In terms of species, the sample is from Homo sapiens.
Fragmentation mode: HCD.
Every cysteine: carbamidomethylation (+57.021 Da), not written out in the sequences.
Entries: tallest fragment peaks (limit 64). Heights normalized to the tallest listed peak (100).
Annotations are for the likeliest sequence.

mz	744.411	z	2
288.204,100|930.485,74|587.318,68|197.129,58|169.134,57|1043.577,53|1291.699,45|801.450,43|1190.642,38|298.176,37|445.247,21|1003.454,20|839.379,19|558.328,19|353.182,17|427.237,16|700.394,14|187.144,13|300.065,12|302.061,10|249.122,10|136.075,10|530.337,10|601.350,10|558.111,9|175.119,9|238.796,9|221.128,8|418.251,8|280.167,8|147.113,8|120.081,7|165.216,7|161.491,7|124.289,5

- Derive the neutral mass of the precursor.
  It comes to 1486.807 Da, via (m/z − 1.00728) × 2.

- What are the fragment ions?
  120.081: F immonium; 169.134: a2; 175.119: y1; 197.129: b2; 221.128: int TF-CO; 249.122: int TF; 280.167: b3-H2O; 288.204: y2; 298.176: b3; 427.237: b4-H2O; 445.247: b4; 530.337: a5; 558.328: b5; 587.318: y5; 700.394: y6; 801.450: y7; 930.485: y8; 1043.577: y9; 1190.642: y10; 1291.699: y11

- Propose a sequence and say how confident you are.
  PVTFIQ[+0.9840]TLPSDLR (confidence 99%)

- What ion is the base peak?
  Ion y2 is the peak at m/z 288.204: the last 2 residues (LR), charge 1+.

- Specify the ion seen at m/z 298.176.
  m/z: 298.176 | Ion: b3 | Description: the first 3 residues (PVT), charge 1+